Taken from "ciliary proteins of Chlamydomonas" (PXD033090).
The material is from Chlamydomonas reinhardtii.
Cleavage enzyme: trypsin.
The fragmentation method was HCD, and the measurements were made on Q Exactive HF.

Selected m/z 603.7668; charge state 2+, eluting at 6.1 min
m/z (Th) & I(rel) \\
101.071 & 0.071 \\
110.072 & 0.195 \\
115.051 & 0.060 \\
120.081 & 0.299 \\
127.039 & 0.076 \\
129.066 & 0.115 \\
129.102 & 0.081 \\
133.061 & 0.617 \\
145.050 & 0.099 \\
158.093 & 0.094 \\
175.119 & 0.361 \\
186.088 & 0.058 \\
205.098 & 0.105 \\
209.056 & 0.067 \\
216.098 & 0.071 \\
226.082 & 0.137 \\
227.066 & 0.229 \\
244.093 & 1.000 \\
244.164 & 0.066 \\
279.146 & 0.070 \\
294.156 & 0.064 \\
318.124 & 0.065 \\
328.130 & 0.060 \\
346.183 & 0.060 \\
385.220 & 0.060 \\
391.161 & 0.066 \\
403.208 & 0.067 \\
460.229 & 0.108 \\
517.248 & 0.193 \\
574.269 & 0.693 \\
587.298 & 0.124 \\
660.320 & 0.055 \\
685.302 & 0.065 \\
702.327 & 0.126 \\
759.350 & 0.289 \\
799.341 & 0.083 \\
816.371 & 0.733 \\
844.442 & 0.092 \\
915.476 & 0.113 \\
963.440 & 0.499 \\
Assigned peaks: {"y1+ +R": 175.119, "y4+ +GGG": 346.183, "y5+ +G": 403.208, "y6+ +G": 460.229, "y7+ +G": 517.248, "y8+ +G": 574.269, "y9+ +Q": 702.327, "y10+ +G": 759.350, "y11+ +G": 816.371, "y12+ +F": 963.440, "b2+ +DQ": 244.093, "b3+ +F": 391.161, "y1-NH3+": 158.093, "y9-NH3+": 685.302, "y11-NH3+": 799.341, "b2-H2O+": 226.082, "b2-NH3+": 227.066, "a2+": 216.098, "int(GG)": 115.051, "int(GQ)": 186.088, "int(FG)": 205.098, "Imm-Q": 101.071, "Imm-F": 120.081}
Match: DQFGGQGGGGGGGR
Chance of being right: 99%
Molecular formula: C47H71N19O19
Monoisotopic mass: 1205.5174 Da
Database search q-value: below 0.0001
Protein match: Uncharacterized protein (CHLRE_17g721250v5, A0A2K3CQB1)
Location: 351-364
Observed mass: 1205.519 Da
Order taken from the database: D1-Q2